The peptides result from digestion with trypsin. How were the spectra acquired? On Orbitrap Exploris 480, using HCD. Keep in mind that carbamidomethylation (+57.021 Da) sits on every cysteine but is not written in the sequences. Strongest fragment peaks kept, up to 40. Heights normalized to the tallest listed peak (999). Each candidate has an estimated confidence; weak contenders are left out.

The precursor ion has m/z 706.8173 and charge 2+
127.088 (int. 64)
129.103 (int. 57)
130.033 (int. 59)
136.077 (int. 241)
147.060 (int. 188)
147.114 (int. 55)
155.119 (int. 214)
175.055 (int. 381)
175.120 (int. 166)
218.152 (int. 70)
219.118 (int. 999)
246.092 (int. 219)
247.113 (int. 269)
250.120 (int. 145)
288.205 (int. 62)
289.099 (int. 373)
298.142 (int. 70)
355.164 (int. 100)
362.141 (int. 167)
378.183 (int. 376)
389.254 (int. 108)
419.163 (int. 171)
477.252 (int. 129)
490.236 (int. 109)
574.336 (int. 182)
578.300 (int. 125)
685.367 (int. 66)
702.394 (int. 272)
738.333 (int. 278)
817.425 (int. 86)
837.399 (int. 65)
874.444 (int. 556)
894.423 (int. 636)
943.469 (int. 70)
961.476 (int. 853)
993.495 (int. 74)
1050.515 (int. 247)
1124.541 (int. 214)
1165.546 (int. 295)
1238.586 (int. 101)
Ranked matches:
  [Carbamyl]-MNYSGDQGQTIR (0.90)
Molecular formula: C56H89N19O22S
Mass error: +3.6 ppm
Share of listed intensity explained: 44%
Bonds covered: 10 of 11
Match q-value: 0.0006
Measured neutral mass: 1411.620 Da
Annotated peaks:
127.088 (int. 64) [unknown]
129.103 (int. 57) [unknown]
130.033 (int. 59) [unknown]
136.077 (int. 241) [Y immonium]
147.060 (int. 188) [a1]
147.114 (int. 55) [unknown]
155.119 (int. 214) [unknown]
175.055 (int. 381) [b1]
175.120 (int. 166) [y1]
218.152 (int. 70) [unknown]
219.118 (int. 999) [unknown]
246.092 (int. 219) [unknown]
247.113 (int. 269) [unknown]
250.120 (int. 145) [unknown]
288.205 (int. 62) [y2]
289.099 (int. 373) [b2]
298.142 (int. 70) [unknown]
355.164 (int. 100) [unknown]
362.141 (int. 167) [unknown]
378.183 (int. 376) [unknown]
389.254 (int. 108) [y3]
419.163 (int. 171) [unknown]
477.252 (int. 129) [unknown]
490.236 (int. 109) [unknown]
574.336 (int. 182) [y5]
578.300 (int. 125) [unknown]
685.367 (int. 66) [y6-17]
702.394 (int. 272) [y6]
738.333 (int. 278) [unknown]
817.425 (int. 86) [y7]
837.399 (int. 65) [unknown]
874.444 (int. 556) [y8]
894.423 (int. 636) [unknown]
943.469 (int. 70) [y9-18]
961.476 (int. 853) [y9]
993.495 (int. 74) [unknown]
1050.515 (int. 247) [unknown]
1124.541 (int. 214) [y10]
1165.546 (int. 295) [unknown]
1238.586 (int. 101) [y11]